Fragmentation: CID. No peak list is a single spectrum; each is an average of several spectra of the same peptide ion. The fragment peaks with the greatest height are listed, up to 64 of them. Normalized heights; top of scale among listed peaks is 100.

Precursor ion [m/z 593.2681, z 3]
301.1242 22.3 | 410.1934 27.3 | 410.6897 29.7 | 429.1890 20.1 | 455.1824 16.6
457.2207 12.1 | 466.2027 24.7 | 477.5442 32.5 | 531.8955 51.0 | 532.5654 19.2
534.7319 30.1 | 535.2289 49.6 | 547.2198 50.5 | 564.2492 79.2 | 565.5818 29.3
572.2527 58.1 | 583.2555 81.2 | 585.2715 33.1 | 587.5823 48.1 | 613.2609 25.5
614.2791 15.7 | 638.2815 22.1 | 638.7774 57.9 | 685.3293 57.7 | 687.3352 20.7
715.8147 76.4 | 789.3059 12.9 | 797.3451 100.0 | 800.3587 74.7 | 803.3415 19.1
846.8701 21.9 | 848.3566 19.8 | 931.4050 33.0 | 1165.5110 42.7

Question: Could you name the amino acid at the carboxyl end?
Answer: R = arginine.

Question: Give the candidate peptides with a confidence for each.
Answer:
#1 SPYHQPHMDIMHER, probability 99%

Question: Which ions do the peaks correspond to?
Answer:
572.2527,y4
685.3293,y5
800.3587,y6
931.4050,y7
466.2027,y7(2+)
534.7319,y8(2+)
1165.5110,y9
583.2555,y9(2+)
715.8147,y11(2+)
477.5442,y11(3+)
797.3451,y12(2+)
531.8955,y12(3+)
564.2492,y13(3+)
613.2609,b5
547.2198,b9(2+)
638.2815,y10-H2O(2+)
638.7774,y10-NH3(2+)
585.2715,a5
587.5823,p-NH3(3+)
301.1242,int. YH